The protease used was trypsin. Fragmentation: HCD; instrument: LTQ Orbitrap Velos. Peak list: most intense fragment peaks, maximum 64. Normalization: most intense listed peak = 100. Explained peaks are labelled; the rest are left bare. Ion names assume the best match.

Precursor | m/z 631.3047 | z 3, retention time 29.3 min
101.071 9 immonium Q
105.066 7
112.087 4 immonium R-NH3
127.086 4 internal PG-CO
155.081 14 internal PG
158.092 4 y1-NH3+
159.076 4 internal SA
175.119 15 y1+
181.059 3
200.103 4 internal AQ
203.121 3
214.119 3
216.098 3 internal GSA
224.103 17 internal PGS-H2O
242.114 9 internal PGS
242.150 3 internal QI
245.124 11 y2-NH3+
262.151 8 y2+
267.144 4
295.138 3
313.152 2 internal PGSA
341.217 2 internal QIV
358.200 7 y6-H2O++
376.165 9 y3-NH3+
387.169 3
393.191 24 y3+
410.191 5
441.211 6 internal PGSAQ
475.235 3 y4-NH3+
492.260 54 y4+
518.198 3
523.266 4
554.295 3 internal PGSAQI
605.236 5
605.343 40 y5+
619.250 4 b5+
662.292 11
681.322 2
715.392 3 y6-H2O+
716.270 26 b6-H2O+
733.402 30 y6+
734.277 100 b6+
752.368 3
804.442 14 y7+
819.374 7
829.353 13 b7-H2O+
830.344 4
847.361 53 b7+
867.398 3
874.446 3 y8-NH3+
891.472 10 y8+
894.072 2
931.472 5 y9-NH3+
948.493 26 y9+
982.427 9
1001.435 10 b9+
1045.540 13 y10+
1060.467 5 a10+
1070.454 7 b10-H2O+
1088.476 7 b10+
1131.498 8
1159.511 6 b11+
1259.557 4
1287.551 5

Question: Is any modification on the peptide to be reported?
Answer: Negative.

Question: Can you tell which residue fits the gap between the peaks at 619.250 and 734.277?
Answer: For a gap of 115.027, the match is aspartate (D), with residue mass 115.027.

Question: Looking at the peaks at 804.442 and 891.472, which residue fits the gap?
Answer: A gap of 87.030 fits serine (S), residue mass 87.032.

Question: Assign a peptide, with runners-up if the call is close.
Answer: ESMRDDLPGSAQIVMSR
Confidence in the match: 0.99

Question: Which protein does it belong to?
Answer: Dihydrofolate reductase HdrA (hdrA, P15093), residues 50 to 66.

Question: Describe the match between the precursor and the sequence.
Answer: Theoretical m/z 631.3049; mass error -0.3 ppm.

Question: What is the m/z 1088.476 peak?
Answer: The annotation at m/z 1088.476 is b10+, which stands for the first 10 residues (ESMRDDLPGS), charge 1+.

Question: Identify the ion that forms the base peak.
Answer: At m/z 734.277: b6+, corresponding to the first 6 residues (ESMRDD), charge 1+.